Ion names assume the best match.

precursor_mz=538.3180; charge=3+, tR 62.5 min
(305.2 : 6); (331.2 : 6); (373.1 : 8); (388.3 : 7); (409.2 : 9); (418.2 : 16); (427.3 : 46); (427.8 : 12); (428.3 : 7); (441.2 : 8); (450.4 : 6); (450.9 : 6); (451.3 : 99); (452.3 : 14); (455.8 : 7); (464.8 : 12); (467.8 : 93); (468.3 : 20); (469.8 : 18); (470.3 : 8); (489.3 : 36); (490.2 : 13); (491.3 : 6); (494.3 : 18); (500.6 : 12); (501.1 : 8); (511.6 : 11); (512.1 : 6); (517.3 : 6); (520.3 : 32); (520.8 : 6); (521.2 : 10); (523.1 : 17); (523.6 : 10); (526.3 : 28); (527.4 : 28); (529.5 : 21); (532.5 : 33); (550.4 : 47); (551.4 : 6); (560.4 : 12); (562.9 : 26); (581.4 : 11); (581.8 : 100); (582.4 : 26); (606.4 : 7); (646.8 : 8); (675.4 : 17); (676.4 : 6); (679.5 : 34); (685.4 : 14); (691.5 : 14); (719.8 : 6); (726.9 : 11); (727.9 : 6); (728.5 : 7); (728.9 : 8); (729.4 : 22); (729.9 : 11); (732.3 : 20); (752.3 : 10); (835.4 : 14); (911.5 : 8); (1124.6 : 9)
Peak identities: 451.3 is y1 +K(+304.21) | 550.4 is y2 +V | 679.5 is y3 +E | 691.5 is b4 | 467.8 is b7++ +SGV | 581.8 is b9++ +EV | 409.2 is b6-H2O++ or y5-H2O++ | 418.2 is y5++ or b6++ | 835.4 is b6 or y5 | 452.3 is y1 M+1 | 551.4 is y2 M+1
Ranked matches: {"(+304.21)-DLSASGVEVK(+304.21)": "99%"}
Chemical formula: C58[13C]14H123N13[15N]4O23 | Precursor error: -0.4 ppm | Backbone bonds with an ion: 4 of 9 | Neutral mass: 1611.932 Da

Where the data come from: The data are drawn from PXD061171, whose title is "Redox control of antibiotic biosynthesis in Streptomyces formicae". The sample is from Streptomyces formicae. Proteins were subjected to digestion with trypsin. Peptides were fragmented with CID and the spectra were recorded on Orbitrap Eclipse. Fragment m/z values are accurate only to about 0.5.